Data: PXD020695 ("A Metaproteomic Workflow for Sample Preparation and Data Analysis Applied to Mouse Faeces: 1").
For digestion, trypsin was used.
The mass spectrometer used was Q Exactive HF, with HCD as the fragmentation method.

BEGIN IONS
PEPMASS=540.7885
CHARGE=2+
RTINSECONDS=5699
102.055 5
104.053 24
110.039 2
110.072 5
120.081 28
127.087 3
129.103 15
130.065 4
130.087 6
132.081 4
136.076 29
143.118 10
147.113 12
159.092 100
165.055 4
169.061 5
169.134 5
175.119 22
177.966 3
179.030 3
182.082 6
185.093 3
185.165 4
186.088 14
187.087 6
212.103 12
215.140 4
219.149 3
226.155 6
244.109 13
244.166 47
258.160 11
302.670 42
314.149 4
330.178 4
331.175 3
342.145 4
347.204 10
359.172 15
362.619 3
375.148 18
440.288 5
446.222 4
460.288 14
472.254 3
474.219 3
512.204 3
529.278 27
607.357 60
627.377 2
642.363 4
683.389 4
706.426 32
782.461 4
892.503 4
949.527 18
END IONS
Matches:
  MGWVFLTAR, 99%
Modified residues: none; Molecular formula: C51H77N13O11S; Theoretical neutral mass: 1079.5586 Da; Bond coverage: 7 of 8; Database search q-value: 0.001; Order taken from the database: T7-A8
Peaks accounted for:
mz,ion
159.092,immonium W
607.357,y5+
706.426,y6+
120.081,immonium F
104.053,immonium M
175.119,y1+
949.527,y8+
375.148,b3+
460.288,y4+
244.109,int. GW
347.204,y3+
215.140,int. LT
892.503,y7+
446.222,a4+
330.178,y3-NH3+
474.219,b4+